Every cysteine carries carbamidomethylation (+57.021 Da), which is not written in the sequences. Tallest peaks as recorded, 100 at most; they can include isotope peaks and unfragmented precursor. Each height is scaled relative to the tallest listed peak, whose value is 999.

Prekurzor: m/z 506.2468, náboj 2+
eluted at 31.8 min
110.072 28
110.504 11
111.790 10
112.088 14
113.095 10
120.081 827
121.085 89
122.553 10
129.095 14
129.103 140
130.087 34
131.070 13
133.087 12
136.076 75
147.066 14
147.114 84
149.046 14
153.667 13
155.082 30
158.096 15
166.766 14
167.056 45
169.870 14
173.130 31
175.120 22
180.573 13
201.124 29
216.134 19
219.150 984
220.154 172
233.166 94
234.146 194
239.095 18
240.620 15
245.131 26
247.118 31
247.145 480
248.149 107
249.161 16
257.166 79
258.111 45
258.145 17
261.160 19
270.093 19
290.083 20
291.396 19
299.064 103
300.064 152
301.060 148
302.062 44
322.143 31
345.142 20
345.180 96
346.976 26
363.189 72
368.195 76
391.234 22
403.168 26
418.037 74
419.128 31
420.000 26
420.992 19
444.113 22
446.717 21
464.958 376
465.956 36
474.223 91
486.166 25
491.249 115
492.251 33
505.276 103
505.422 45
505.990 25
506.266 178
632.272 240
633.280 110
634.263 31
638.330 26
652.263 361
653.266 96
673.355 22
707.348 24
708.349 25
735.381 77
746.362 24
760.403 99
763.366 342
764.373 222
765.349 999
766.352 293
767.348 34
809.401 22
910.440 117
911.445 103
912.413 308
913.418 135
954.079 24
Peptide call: VFLCQ(deam)ESK
Probability: 99%
PTMs: deamidation on Q5
Molecular formula: C44H70N10O15S
Monoisotopic mass: 1010.4743 Da
Mass error: +4.7 ppm
From protein: Follicle-stimulating hormone receptor (FSHR, P23945)
Location: 29-36
Species: Homo sapiens
Stretches of unproven order: C4-Q5
Marked peaks:
120.08	immonium F
121.09	immonium F isotope
129.10	y1-H2O
130.09	y1-NH3
147.11	y1
216.13	y2-H2O
219.15	a2
220.15	a2 isotope
233.17	FL-CO internal
234.15	y2
247.15	b2
248.15	b2 isotope
261.16	FL internal
290.08	CQ(deam) internal
345.18	y3-H2O
363.19	y3
403.17	LCQ(deam) internal
419.13	CQ(deam)E internal
474.22	y4-H2O
632.27	b5-NH3
633.28	b5-NH3 isotope
652.26	y5
653.27	y5 isotope
765.35	y6
766.35	y6 isotope
912.41	y7
913.42	y7 isotope

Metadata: Species: Homo sapiens. Digestion: trypsin. Spectra were acquired by HCD fragmentation.